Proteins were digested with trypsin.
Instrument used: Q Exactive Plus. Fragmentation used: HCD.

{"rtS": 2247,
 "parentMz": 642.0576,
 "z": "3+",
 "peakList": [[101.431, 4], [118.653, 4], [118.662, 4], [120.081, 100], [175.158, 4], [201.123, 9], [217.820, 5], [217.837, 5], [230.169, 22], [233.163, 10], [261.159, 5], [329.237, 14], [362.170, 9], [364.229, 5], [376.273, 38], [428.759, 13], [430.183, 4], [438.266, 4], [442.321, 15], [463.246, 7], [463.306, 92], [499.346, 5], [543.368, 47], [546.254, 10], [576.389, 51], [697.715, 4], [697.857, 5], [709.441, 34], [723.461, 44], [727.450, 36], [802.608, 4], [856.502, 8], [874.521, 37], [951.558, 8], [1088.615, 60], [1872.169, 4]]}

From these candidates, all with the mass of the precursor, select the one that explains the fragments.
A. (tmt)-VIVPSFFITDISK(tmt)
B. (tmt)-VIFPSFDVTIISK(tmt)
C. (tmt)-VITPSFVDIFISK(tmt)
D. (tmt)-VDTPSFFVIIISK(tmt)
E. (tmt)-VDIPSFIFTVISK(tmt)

C, (tmt)-VITPSFVDIFISK(tmt).

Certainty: 99%
Assignments: imm. F 120.081, internal-IS 201.123, cleaved tag 230.169, internal-IF-CO 233.163, internal-IF 261.159, b1 329.237, internal-FVD 362.170, y1 376.273, b2 442.321, y2 463.306, b3 543.368, internal-PSFVD 546.254, y3 576.389, b5-H2O 709.441, y4 723.461, b5 727.450, b6-H2O 856.502, b6 874.521, y6 951.558, b8 1088.615